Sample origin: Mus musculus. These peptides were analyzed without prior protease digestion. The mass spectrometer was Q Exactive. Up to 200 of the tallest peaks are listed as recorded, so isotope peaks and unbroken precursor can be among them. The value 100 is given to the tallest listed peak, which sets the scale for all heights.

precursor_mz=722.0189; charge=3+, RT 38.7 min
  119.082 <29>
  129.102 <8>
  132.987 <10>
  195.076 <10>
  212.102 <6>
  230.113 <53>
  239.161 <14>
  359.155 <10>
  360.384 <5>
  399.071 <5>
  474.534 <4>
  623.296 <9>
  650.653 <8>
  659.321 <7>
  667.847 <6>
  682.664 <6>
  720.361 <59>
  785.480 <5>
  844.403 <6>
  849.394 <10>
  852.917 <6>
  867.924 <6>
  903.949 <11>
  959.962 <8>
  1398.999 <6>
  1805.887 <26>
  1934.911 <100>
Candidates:
1. TQETQELQKTQEPPSYEK (confidence 90%)
Modified residues: none
Elemental formula: C92H146N24O36
Backbone bonds with an ion: 6 of 17
Protein match: Interferon alpha-inducible protein 27-like protein 2B (Ifi27l2b, Q8VC49)
Precursor neutral mass: 2163.035 Da
What each peak is: y16 = 1934.91, y6 = 720.36, b2 = 230.11, y15 = 1805.89, b3 = 359.16, y7 = 849.39, y5 = 623.30, y1-H2O = 129.10, y11-NH3++ = 659.32, y14++ = 852.92, b2-H2O = 212.10, y14-NH3++ = 844.40